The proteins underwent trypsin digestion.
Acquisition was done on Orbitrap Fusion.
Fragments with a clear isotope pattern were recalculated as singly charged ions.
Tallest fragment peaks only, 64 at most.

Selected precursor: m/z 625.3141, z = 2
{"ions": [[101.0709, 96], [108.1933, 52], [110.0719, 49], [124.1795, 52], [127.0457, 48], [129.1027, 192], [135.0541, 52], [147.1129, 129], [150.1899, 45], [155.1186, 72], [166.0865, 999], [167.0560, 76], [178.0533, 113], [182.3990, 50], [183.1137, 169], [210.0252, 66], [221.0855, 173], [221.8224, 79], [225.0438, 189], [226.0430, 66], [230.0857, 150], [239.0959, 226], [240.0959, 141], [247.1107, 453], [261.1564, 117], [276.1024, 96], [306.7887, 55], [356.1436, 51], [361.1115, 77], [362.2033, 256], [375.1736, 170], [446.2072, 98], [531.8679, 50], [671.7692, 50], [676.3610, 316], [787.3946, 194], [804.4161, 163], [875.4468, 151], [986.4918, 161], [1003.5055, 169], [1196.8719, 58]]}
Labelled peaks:
147.1129 y1 +K
261.1564 y2 +N
362.2033 y3 +T
676.3610 y7
804.4161 y8 +Q
875.4468 y9 +A
1003.5055 y10 +Q
247.1107 b2 +VM[+15.9949]
375.1736 b3 +Q
446.2072 b4 +A
129.1027 y1-18
787.3946 y8-17
986.4918 y10-17
183.1137 b2-64
101.0709 imm Q
Sequence: VM[+15.9949]QAQGSGLTNK
Estimated confidence: secure
Alternative assignments: none close
Modified residues: oxidation on M2 | Theoretical neutral mass: 1248.6132 Da | Precursor mass error: +0.3 ppm | Intensity explained: 47% | Order taken from the database: V1-M2, G6-L9